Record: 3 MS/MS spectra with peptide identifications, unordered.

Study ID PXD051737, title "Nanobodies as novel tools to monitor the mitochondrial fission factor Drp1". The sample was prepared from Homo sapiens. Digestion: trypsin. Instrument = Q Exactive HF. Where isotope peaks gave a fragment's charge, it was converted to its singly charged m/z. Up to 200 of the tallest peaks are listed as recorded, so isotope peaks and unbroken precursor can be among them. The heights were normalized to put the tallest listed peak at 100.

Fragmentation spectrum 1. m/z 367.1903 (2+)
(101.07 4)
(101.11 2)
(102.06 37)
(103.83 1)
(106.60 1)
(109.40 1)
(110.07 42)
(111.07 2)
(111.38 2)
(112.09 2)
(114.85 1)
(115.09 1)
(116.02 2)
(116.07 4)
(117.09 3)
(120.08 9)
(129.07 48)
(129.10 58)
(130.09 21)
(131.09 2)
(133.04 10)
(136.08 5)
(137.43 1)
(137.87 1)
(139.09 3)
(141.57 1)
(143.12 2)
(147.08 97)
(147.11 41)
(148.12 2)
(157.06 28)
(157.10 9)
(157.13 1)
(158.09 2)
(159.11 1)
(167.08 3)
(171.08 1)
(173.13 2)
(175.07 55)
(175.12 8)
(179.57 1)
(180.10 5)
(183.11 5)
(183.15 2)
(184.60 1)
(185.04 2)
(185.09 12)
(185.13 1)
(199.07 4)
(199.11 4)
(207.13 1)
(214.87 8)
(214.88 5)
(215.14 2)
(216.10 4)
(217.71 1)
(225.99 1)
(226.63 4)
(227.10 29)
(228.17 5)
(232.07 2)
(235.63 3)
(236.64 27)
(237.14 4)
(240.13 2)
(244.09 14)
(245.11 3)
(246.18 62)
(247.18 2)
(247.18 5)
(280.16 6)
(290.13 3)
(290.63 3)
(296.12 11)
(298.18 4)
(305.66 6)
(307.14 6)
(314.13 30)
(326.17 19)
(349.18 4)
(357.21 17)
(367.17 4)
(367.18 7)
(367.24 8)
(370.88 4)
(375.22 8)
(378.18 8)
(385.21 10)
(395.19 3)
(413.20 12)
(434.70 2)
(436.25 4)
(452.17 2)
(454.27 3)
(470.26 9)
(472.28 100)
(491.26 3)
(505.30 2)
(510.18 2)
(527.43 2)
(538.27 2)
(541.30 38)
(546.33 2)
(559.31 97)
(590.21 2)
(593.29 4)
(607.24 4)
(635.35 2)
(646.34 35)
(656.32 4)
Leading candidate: SSSPEVK
Conf.: near certain, 99%
Identified fragments: 101.11: imm(K), 102.06: imm(E), 129.10: y1-18, 130.09: y1-17, 131.09: y1-17+i, 147.08: a2, 147.11: y1, 148.12: y1+i, 157.06: b2-18, 157.10: int(SP-28), 167.08: int(SP-18), 175.07: b2, 185.09: int(SP), 199.11: int(PE-28), 227.10: int(PE), 228.17: y2-18, 236.64: y4^2, 237.14: y4^2+i, 244.09: b3-18, 246.18: y2, 247.18: y2+i, 280.16: y5^2, 296.12: int(SPE-18), 314.13: int(SPE), 326.17: int(PEV), 357.21: y3-18, 375.22: y3, 413.20: int(SPEV), 454.27: y4-18, 472.28: y4, 541.30: y5-18, 559.31: y5, 646.34: y6

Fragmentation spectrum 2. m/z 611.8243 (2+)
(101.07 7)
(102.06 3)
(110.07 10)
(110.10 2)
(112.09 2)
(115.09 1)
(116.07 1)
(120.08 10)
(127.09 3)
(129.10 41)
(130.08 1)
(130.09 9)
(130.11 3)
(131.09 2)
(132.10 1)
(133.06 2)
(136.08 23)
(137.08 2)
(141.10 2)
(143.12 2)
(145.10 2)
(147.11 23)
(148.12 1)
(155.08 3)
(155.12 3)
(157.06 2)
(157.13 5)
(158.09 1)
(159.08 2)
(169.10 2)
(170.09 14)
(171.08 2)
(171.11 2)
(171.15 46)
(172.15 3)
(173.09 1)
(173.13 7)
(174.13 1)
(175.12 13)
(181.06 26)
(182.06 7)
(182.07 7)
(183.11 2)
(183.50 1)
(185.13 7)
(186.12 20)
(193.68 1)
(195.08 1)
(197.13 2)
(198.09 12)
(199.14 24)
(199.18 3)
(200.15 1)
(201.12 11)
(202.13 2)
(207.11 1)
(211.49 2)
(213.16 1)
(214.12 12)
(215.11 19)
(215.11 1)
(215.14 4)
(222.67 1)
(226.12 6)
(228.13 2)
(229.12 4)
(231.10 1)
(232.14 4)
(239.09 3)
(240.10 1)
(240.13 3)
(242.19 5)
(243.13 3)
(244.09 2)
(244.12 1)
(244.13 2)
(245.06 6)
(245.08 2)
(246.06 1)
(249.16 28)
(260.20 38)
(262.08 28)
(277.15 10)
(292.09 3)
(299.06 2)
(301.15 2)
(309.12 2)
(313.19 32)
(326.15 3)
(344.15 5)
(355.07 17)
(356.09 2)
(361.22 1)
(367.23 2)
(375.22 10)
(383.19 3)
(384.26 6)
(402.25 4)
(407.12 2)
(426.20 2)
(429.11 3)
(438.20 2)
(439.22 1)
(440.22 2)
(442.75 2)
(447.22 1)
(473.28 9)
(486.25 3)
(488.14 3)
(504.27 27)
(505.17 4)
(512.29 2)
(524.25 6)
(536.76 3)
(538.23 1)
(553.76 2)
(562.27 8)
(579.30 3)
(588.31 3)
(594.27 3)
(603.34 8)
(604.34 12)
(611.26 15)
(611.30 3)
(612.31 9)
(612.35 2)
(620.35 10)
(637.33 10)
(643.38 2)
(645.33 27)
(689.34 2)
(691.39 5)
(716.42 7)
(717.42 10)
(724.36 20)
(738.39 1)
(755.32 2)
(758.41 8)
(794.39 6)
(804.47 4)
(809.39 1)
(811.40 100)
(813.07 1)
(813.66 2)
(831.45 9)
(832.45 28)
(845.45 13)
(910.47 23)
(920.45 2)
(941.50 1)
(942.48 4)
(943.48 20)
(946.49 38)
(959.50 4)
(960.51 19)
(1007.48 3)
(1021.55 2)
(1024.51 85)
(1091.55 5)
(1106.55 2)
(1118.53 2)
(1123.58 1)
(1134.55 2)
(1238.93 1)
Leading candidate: VVNVSSIM[+31.9898]SVR
Conf.: very likely, 90%
Identified fragments: 112.09: imm(R-17), 158.09: y1-17, 171.15: a2, 172.15: a2+i, 175.12: y1, 199.14: b2, 200.15: b2+i, 301.15: int(NVS), 313.19: b3, 361.22: y3, 447.22: y8-17^2, 524.25: y4, 637.33: y5, 724.36: y6, 811.40: y7, 910.47: y8, 1007.48: y9-17, 1024.51: y9, 1106.55: y10-17, 1123.58: y10

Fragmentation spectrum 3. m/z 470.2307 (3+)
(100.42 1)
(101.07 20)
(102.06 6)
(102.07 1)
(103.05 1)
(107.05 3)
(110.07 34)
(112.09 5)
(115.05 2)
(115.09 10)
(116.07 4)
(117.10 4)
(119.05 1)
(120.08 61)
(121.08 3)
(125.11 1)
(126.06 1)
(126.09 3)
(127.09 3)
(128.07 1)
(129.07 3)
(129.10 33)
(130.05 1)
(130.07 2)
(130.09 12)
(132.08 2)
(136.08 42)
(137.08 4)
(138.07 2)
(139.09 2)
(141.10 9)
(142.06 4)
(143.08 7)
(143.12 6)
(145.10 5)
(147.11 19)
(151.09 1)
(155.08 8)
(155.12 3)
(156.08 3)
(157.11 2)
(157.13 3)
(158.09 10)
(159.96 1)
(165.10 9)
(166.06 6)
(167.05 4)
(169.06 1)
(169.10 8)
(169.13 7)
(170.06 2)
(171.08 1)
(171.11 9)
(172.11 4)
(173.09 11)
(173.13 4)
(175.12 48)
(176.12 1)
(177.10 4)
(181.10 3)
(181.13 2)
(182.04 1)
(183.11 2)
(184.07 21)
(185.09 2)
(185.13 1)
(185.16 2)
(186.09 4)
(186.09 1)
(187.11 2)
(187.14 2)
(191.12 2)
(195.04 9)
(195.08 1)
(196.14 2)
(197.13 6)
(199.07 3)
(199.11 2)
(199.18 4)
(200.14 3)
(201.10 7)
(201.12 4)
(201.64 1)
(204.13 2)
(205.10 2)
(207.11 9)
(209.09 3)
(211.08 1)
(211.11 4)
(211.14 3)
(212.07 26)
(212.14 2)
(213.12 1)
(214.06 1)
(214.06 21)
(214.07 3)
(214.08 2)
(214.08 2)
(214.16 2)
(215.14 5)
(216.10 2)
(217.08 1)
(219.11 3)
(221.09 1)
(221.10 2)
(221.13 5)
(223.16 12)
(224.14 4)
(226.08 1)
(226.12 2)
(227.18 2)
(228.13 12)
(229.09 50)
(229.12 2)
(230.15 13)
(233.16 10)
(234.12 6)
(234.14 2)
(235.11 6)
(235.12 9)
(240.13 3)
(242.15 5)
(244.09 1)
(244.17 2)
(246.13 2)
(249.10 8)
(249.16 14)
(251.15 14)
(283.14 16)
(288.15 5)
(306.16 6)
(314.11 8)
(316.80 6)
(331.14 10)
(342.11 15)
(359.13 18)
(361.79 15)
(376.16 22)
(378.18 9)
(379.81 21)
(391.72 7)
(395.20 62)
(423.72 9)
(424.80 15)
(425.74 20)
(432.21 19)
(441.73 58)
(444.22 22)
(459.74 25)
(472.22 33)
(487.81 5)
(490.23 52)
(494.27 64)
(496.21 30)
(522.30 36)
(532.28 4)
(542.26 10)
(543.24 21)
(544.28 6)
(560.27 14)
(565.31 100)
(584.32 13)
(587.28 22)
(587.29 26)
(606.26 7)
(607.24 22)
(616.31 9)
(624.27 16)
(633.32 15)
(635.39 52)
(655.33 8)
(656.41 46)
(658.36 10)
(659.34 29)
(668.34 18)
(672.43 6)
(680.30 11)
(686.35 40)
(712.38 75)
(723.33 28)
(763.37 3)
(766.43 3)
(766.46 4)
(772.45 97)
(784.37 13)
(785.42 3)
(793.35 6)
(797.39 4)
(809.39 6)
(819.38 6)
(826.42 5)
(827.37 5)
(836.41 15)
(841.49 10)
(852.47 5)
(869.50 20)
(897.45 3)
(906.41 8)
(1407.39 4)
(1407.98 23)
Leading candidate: [+42.0106]-KFGDPVVQSDM[+15.9949]K
Conf.: very likely, 85%
Identified fragments: 101.07: imm(Q), 102.07: imm(Q)+i, 120.08: imm(F), 121.08: imm(F)+i, 129.10: y1-18, 130.09: y1-17, 143.12: a1, 147.11: y1, 171.11: b1, 230.15: y2-64, 432.21: y4-64, 472.22: b4-18, 490.23: b4, 496.21: y4, 560.27: y5-64, 587.28: b5, 606.26: y5-18, 607.24: y5-17, 624.27: y5, 658.36: a6, 659.34: y6-64, 668.34: b6-18, 686.35: b6, 723.33: y6, 785.42: b7